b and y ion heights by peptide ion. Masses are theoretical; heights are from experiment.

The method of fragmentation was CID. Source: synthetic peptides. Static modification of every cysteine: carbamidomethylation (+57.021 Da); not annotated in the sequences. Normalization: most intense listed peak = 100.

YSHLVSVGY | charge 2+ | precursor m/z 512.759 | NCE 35
182.081 / 66 = y1, 239.103 / 81 = y2, 251.103 / 2 = b2, 338.171 / 14 = y3, 387.711 / 1 = y7++, 388.162 / 3 = b3, 393.711 / 2 = b7++, 422.222 / 53 = b8++,
425.203 / 45 = y4, 431.227 / 5 = y8++, 501.246 / 13 = b4, 524.271 / 7 = y5, 600.314 / 73 = b5, 637.356 / 2 = y6, 687.346 / 21 = b6, 786.414 / 70 = b7,
843.436 / 100 = b8, 861.446 / 2 = y8

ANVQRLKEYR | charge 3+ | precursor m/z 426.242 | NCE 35
169.595 / 5 = y2++, 175.119 / 1 = y1, 186.087 / 13 = b2, 285.156 / 3 = b3, 338.182 / 23 = y2, 354.706 / 2 = y5++, 405.751 / 4 = b7++, 432.756 / 4 = y6++,
467.225 / 15 = y3, 470.272 / 11 = b8++, 496.785 / 35 = y7++, 546.320 / 100 = y8++, 551.804 / 2 = b9++, 569.315 / 2 = b5, 595.320 / 8 = y4, 603.341 / 28 = y9++,
682.399 / 3 = b6, 708.404 / 1 = y5

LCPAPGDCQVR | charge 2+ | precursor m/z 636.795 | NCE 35
274.187 / 21 = y2, 416.193 / 14 = y7++, 442.212 / 11 = b4, 500.237 / 100 = y9++, 562.277 / 3 = y4, 580.253 / 4 = y10++, 711.313 / 1 = b7, 831.378 / 30 = y7,
902.415 / 1 = y8, 999.402 / 76 = b9

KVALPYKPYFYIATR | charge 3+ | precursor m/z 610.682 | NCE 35
175.119 / 3 = y1, 228.171 / 3 = b2, 276.167 / 1 = y2, 299.208 / 1 = b3, 312.179 / 3 = y5++, 347.204 / 5 = y3, 385.713 / 3 = y6++, 400.755 / 2 = b7++,
412.292 / 14 = b4, 449.281 / 5 = b8++, 460.288 / 11 = y4, 467.245 / 3 = y7++, 509.345 / 4 = b5, 515.771 / 38 = y8++, 530.813 / 3 = b9++, 579.819 / 14 = y9++,
604.347 / 16 = b10++, 623.351 / 13 = y5, 661.351 / 3 = y10++, 672.408 / 8 = b6, 685.879 / 3 = b11++, 709.877 / 84 = y11++, 742.421 / 4 = b12++, 766.419 / 17 = y12++,
770.420 / 18 = y6, 800.503 / 18 = b7, 801.938 / 100 = y13++, 828.463 / 9 = b14++, 851.472 / 48 = y14++, 933.483 / 5 = y7, 1030.536 / 32 = y8, 1158.631 / 2 = y9

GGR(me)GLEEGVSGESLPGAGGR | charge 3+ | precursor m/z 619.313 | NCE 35
257.640 / 6 = y6++, 289.162 / 3 = y3, 314.182 / 1 = y7++, 360.199 / 2 = y4, 417.220 / 4 = y5, 435.227 / 7 = b9++, 450.730 / 1 = y10++, 478.743 / 6 = b10++,
494.246 / 5 = y11++, 507.254 / 5 = b11++, 514.273 / 99 = y6, 572.291 / 25 = y13++, 584.315 / 2 = b6, 627.357 / 10 = y7, 671.833 / 100 = b14++, 713.358 / 1 = b7,
714.389 / 14 = y8, 720.360 / 3 = b15++, 748.871 / 2 = b16++, 770.379 / 1 = b8, 784.389 / 9 = b17++, 812.900 / 1 = b18++, 843.432 / 4 = y9, 869.448 / 8 = b9,
900.453 / 5 = y10, 956.480 / 2 = b10, 987.485 / 4 = y11, 1342.660 / 3 = b14

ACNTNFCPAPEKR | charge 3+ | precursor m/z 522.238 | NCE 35
175.119 / 1 = y1, 216.632 / 1 = y3++, 232.075 / 11 = b2, 303.214 / 5 = y2, 346.118 / 2 = b3, 349.203 / 2 = y6++, 429.219 / 5 = y7++, 432.257 / 2 = y3,
447.166 / 2 = b4, 502.753 / 6 = y8++, 529.309 / 4 = y4, 559.774 / 5 = y9++, 561.209 / 2 = b5, 600.346 / 1 = y5, 610.298 / 15 = y10++, 667.320 / 100 = y11++,
697.399 / 8 = y6, 708.277 / 2 = b6, 747.335 / 4 = y12++, 868.308 / 2 = b7

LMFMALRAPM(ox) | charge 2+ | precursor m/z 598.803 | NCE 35
245.132 / 18 = b2, 263.106 / 55 = y2, 334.143 / 36 = y3, 337.686 / 1 = y6++, 392.200 / 24 = b3, 403.207 / 2 = y7++, 432.235 / 1 = b7++, 467.754 / 6 = b8++,
476.741 / 59 = y8++, 490.244 / 71 = y4, 516.280 / 11 = b9++, 523.241 / 13 = b4, 542.261 / 12 = y9++, 603.328 / 14 = y5, 674.365 / 72 = y6, 707.362 / 38 = b6,
805.406 / 37 = y7, 863.463 / 59 = b7, 934.500 / 100 = b8, 952.474 / 63 = y8, 1031.553 / 1 = b9, 1083.515 / 1 = y9

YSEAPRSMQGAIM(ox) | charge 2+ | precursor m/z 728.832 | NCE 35
251.103 / 7 = b2, 279.137 / 20 = y2, 350.174 / 2 = y3, 380.145 / 6 = b3, 407.196 / 9 = y4, 451.182 / 21 = b4, 503.744 / 7 = y9++, 535.254 / 8 = y5,
539.263 / 6 = y10++, 548.235 / 1 = b5, 554.248 / 5 = b10++, 589.767 / 21 = b11++, 603.784 / 8 = y11++, 646.309 / 35 = b12++, 647.300 / 28 = y12++, 666.295 / 4 = y6,
704.336 / 12 = b6, 753.327 / 5 = y7, 791.368 / 5 = b7, 909.428 / 5 = y8, 922.409 / 16 = b8, 1006.481 / 100 = y9, 1050.467 / 32 = b9, 1077.518 / 22 = y10,
1107.489 / 7 = b10, 1178.526 / 53 = b11, 1206.561 / 4 = y11, 1291.610 / 62 = b12, 1293.593 / 4 = y12

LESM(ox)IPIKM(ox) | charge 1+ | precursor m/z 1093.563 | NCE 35
407.232 / 2 = y3, 477.201 / 6 = b4, 504.285 / 100 = y4, 590.285 / 16 = b5, 617.369 / 7 = y5, 687.338 / 9 = b6, 764.404 / 7 = y6, 800.422 / 29 = b7,
851.437 / 39 = y7, 928.517 / 64 = b8, 980.479 / 6 = y8

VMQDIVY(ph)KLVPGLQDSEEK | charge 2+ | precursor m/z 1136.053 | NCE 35
492.230 / 5 = y4, 587.286 / 2 = b5, 607.257 / 2 = y5, 683.846 / 2 = b11++, 686.354 / 2 = b6, 735.316 / 5 = y6, 899.455 / 2 = y15++, 905.421 / 2 = y8,
929.384 / 7 = b7, 1002.474 / 100 = y9, 1020.998 / 2 = y17++, 1057.479 / 5 = b8, 1063.000 / 2 = b18++, 1101.542 / 14 = y10, 1170.563 / 17 = b9, 1214.626 / 3 = y11,
1269.631 / 53 = b10, 1342.721 / 3 = y12, 1536.790 / 2 = b13, 1664.848 / 2 = b14, 1684.819 / 2 = y14, 1779.875 / 5 = b15

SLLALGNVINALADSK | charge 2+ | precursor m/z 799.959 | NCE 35
234.145 / 3 = y2, 314.207 / 7 = b3, 349.172 / 10 = y3, 385.245 / 12 = b4, 420.209 / 21 = y4, 498.329 / 15 = b5, 533.293 / 12 = y5, 551.299 / 1 = y11++,
555.350 / 5 = b6, 604.330 / 12 = y6, 607.841 / 2 = y12++, 643.359 / 8 = y13++, 669.393 / 2 = b7, 699.901 / 21 = y14++, 718.373 / 37 = y7, 768.461 / 28 = b8,
831.457 / 61 = y8, 881.545 / 14 = b9, 930.525 / 14 = y9, 995.588 / 6 = b10, 1044.568 / 24 = y10, 1066.625 / 11 = b11, 1101.590 / 100 = y11, 1179.710 / 21 = b12,
1214.674 / 26 = y12, 1250.747 / 13 = b13, 1285.711 / 11 = y13, 1365.774 / 8 = b14, 1452.806 / 3 = b15

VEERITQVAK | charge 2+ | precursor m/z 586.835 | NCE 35
218.150 / 10 = y2, 229.118 / 2 = b2, 317.218 / 4 = y3, 408.259 / 10 = y7++, 428.730 / 9 = b7++, 445.277 / 2 = y4, 472.780 / 100 = y8++, 478.264 / 7 = b8++,
514.262 / 5 = b4, 537.301 / 3 = y9++, 546.325 / 6 = y5, 627.346 / 2 = b5, 659.409 / 2 = y6, 728.394 / 4 = b6, 815.510 / 2 = y7, 856.452 / 14 = b7,
944.552 / 2 = y8, 955.521 / 22 = b8, 1026.558 / 31 = b9

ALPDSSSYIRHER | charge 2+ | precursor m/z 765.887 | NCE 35
304.162 / 2 = y2, 441.220 / 14 = y3, 480.754 / 2 = y7++, 524.270 / 3 = y8++, 567.786 / 100 = y9++, 597.322 / 2 = y4, 625.300 / 3 = y10++, 673.826 / 49 = y11++,
678.831 / 2 = b12++, 710.406 / 2 = y5, 730.368 / 4 = y12++, 873.469 / 1 = y6, 934.452 / 1 = b9, 960.501 / 7 = y7, 1047.533 / 1 = y8, 1090.553 / 9 = b10,
1227.612 / 4 = b11, 1346.645 / 2 = y11, 1356.654 / 19 = b12

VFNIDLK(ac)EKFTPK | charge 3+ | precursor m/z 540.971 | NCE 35
247.144 / 8 = b2, 361.187 / 3 = b3, 474.271 / 2 = b4, 516.808 / 3 = y8++, 574.322 / 11 = y9++, 630.864 / 13 = y10++, 687.885 / 100 = y11++, 761.419 / 15 = y12++